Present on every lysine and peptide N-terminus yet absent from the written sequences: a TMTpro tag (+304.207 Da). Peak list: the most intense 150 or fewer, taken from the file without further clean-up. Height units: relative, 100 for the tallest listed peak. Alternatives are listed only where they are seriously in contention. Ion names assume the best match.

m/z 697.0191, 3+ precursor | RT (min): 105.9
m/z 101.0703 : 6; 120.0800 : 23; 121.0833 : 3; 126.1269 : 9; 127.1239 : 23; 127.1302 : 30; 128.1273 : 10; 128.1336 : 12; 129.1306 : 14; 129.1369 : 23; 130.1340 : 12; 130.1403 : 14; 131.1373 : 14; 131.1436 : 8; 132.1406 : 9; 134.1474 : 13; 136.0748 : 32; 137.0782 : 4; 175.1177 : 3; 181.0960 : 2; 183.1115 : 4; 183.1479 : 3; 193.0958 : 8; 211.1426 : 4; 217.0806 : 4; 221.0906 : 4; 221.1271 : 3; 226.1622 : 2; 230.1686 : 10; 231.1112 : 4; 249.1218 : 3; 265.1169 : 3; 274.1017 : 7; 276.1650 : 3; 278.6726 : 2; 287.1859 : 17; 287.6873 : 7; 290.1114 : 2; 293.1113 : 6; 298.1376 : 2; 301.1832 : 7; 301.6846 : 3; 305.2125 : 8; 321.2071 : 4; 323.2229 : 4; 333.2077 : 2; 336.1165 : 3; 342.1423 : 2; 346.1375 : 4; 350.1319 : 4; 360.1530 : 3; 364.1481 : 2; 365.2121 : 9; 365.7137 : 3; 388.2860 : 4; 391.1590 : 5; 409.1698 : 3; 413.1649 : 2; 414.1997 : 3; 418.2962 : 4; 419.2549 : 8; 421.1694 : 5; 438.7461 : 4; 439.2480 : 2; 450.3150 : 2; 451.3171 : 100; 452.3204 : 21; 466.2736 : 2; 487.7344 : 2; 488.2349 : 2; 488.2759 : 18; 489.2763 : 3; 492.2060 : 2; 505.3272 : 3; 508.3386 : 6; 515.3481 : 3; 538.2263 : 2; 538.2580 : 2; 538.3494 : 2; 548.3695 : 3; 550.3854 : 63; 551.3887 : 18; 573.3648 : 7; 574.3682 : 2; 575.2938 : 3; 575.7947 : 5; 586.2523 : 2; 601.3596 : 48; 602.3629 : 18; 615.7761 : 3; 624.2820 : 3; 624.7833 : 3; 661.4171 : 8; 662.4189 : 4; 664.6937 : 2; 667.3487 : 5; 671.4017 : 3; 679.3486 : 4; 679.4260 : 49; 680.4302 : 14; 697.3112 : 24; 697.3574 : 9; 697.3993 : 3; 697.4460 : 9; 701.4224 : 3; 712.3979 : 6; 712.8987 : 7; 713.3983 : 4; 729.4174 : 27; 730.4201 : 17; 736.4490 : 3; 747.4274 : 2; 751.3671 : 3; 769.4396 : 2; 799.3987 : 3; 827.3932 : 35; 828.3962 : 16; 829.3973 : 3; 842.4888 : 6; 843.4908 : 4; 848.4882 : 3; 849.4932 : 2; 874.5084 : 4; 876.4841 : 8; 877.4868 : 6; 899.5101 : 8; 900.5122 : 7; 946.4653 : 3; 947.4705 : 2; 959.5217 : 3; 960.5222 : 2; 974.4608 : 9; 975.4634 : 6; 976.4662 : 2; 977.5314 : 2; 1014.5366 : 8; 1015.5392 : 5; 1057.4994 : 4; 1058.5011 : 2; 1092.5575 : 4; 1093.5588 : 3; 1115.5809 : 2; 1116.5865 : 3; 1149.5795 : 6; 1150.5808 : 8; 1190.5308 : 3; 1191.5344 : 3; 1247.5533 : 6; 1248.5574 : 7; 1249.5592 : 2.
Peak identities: {"451.3171": "y1", "226.1622": "y1^2+", "550.3854": "y2", "679.4260": "y3", "842.4888": "y4", "899.5101": "y5", "1014.5366": "y6", "1115.5809": "y7", "419.2549": "b1", "586.2523": "b2", "827.3932": "b4", "974.4608": "b5", "1190.5308": "b7", "1247.5533": "b8", "661.4171": "y3-18", "488.2759": "b2-98", "601.3596": "b3-98", "729.4174": "b4-98", "876.4841": "b5-98", "977.5314": "b6-98", "1057.4994": "b6-18", "1092.5575": "b7-98", "1149.5795": "b8-98", "799.3987": "a4", "946.4653": "a5", "193.0958": "internal GY-28", "217.0806": "internal TD", "221.0906": "internal GY", "221.1271": "internal FT-28", "231.1112": "internal FT-18", "249.1218": "internal FT", "265.1169": "internal YE-28", "274.1017": "internal TDG", "293.1113": "internal YE", "336.1165": "internal DGY", "346.1375": "internal FTD-18", "350.1319": "internal GYE", "364.1481": "internal FTD", "421.1694": "internal FTDG", "492.2060": "internal QFTD", "101.0703": "imm Q", "120.0800": "imm F", "136.0748": "imm Y", "305.2125": "tag ion", "126.1269": "reporter ion", "127.1239": "reporter ion", "127.1302": "reporter ion", "128.1273": "reporter ion", "128.1336": "reporter ion", "129.1306": "reporter ion", "129.1369": "reporter ion", "130.1340": "reporter ion", "130.1403": "reporter ion", "131.1373": "reporter ion", "131.1436": "reporter ion", "132.1406": "reporter ion", "134.1474": "reporter ion", "121.0833": "imm F 13C", "137.0782": "imm Y 13C", "452.3204": "y1 13C", "489.2763": "b2-98 13C", "551.3887": "y2 13C", "602.3629": "b3-98 13C", "662.4189": "y3-18 13C", "680.4302": "y3 13C", "730.4201": "b4-98 13C", "828.3962": "b4 13C", "829.3973": "b4 13C2", "843.4908": "y4 13C", "877.4868": "b5-98 13C", "900.5122": "y5 13C", "947.4705": "a5 13C", "975.4634": "b5 13C", "976.4662": "b5 13C2", "1015.5392": "y6 13C", "1058.5011": "b6-18 13C", "1093.5588": "b7-98 13C", "1116.5865": "y7 13C", "1150.5808": "b8-98 13C", "1191.5344": "b7 13C", "1248.5574": "b8 13C", "1249.5592": "b8 13C2"}
Candidate sequences: {"NS[Phospho]IQFTDGYEVK": 0.99}
Error: -3.4 ppm
Bonds covered: 10 of 11
Measured neutral mass: 2088.035 Da
Stretches of unproven order: I3-Q4

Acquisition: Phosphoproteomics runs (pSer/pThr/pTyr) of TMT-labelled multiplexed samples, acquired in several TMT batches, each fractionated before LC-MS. Sample conditions: fraction: 7. Protease used: trypsin. Fragmentation = HCD.